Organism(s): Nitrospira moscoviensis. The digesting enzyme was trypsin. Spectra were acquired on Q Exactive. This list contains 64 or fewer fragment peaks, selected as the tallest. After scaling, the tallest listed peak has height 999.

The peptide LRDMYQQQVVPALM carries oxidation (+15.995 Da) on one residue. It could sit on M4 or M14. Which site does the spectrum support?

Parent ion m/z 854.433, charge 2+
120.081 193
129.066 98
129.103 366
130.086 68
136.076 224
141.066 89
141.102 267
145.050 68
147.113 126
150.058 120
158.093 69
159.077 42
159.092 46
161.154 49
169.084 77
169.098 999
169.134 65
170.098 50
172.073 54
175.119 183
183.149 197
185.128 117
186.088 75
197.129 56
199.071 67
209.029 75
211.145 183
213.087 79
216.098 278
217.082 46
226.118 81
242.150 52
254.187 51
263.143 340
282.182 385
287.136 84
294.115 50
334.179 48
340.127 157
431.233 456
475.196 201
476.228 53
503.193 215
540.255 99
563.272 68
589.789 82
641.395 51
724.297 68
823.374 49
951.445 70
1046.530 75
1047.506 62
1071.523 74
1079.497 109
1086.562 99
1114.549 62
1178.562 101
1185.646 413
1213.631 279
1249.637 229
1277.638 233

The modification lies on M4, hence LRDM[+15.9949]YQQQVVPALM. The site that agrees with y2 at 263.143, y4 at 431.233 and b10 at 1277.638 is M4 and not M14.

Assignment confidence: confident, 99%
Matched peaks:
431.233 → y4
282.182 → int. PAL
263.143 → y2
1213.631 → b10-CH4SO
1277.638 → b10
1249.637 → a10
136.076 → immonium Y
150.058 → y1
1079.497 → b8
1178.562 → b9
540.255 → b8²⁺
589.789 → b9²⁺
951.445 → b7
476.228 → b7²⁺
823.374 → b6
334.179 → y3